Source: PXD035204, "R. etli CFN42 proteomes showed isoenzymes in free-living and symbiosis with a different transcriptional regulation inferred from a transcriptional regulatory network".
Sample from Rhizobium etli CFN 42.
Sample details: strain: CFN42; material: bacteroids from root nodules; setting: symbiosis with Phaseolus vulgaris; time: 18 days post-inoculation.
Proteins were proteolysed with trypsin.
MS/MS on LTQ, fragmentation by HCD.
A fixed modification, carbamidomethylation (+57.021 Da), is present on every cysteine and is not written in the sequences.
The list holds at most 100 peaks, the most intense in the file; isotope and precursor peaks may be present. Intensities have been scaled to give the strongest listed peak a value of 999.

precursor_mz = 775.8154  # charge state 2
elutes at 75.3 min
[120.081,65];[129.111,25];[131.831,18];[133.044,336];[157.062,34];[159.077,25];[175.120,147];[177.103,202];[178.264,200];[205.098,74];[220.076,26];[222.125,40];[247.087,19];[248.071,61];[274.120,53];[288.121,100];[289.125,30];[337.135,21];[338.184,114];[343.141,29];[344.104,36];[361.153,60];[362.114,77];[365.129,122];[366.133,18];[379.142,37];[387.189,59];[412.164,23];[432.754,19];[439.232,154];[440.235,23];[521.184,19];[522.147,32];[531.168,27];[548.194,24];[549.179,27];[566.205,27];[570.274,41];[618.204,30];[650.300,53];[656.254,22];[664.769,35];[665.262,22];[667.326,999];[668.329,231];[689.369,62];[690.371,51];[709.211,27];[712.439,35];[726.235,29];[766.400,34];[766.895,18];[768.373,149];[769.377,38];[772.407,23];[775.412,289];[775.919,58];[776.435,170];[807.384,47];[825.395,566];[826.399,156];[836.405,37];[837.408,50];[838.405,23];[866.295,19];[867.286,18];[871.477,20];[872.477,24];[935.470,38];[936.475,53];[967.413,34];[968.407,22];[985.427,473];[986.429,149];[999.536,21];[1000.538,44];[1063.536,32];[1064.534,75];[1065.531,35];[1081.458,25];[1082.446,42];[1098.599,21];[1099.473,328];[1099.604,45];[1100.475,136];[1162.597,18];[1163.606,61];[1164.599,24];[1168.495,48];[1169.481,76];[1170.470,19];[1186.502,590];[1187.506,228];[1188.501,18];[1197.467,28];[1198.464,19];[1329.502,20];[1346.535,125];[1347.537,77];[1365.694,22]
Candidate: GFCSNCGTPMTYR
Confidence: 99%
PTMs: only the fixed ones; Molecular formula: C63H95N19O21S3; Explained intensity: 73%; Bond coverage: 11 of 12; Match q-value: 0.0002; Protein: Hypothetical conserved protein (RHE_CH01421, Q2KAB2); Position in protein: 72-84; Species: Rhizobium etli; Measured neutral mass: 1549.616 Da
Fragment annotation:
  667.326 y5
  1186.502 y10
  825.395 y7
  985.427 y8
  133.044 immonium C(cam)
  1099.473 y9
  668.329 y5 isotope
  1187.506 y10 isotope
  177.103 a2
  826.399 y7 isotope
  439.232 y3
  768.373 y6
  986.429 y8 isotope
  175.120 y1
  1100.475 y9 isotope
  1346.535 y11
  365.129 b3
  338.184 y2
  362.114 internal CSN
  1347.537 y11 isotope
  1169.481 y10-NH3
  205.098 b2
  120.081 immonium F
  248.071 internal CS
  650.300 y5-NH3
  1168.495 y10-H2O
  807.384 y7-H2O
  1082.446 y9-NH3
  570.274 y4
  769.377 y6 isotope
  344.104 internal CSN-H2O
  664.769 y11-H2O^2
  967.413 y8-H2O
  522.147 internal CSNC
  726.235 b6
  566.205 b5
  549.179 b5-NH3
  709.211 b6-NH3
  220.076 internal CS-CO
  159.077 internal GT
  1081.458 y9-H2O
  548.194 b5-H2O
  440.235 y3 isotope
  665.262 y11-NH3^2
  337.135 a3
  1329.502 y11-NH3
  866.295 b8-H2O
  366.133 b3 isotope
  1188.501 y10 2nd isotope
  867.286 b8-NH3